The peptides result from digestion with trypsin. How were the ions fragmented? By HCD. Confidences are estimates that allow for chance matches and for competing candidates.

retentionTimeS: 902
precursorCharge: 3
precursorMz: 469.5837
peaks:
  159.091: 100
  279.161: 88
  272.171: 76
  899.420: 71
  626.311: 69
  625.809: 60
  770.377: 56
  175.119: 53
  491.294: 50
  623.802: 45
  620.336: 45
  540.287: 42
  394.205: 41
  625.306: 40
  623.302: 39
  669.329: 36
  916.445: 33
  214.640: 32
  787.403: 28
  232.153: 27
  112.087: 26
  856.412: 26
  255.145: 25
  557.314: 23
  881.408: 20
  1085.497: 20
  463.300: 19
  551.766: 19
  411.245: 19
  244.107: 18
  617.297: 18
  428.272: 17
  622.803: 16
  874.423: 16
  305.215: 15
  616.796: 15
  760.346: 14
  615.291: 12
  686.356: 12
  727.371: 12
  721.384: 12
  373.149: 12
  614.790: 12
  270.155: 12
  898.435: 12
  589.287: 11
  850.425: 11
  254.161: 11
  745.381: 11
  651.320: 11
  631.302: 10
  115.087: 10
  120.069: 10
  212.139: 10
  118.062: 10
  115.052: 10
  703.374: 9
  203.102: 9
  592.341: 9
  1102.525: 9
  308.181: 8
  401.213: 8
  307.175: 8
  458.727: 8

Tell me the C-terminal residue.
Arginine (R).

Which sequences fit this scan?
{"[+304.2071]-WETEERPR": "99%"}

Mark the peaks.
175.119 [y1 +R], 272.171 [y2 +P], 428.272 [y3 +R], 214.640 [y3^2], 557.314 [y4 +E], 279.161 [y4^2], 686.356 [y5 +E], 787.403 [y6 +T], 394.205 [y6^2], 916.445 [y7 +E], 458.727 [y7^2], 491.294 [b1 +[+304.2071]-W], 620.336 [b2 +E], 721.384 [b3 +T], 850.425 [b4 +E], 254.161 [y2-H2O], 255.145 [y2-NH3], 411.245 [y3-NH3], 540.287 [y4-NH3], 270.155 [y4-H2O^2], 669.329 [y5-NH3], 770.377 [y6-NH3], 898.435 [y7-H2O], 899.420 [y7-NH3], 703.374 [b3-H2O], 463.300 [a1], 592.341 [a2], 112.087 [imm. R-NH3], 159.091 [imm. W], 305.215 [intact tag]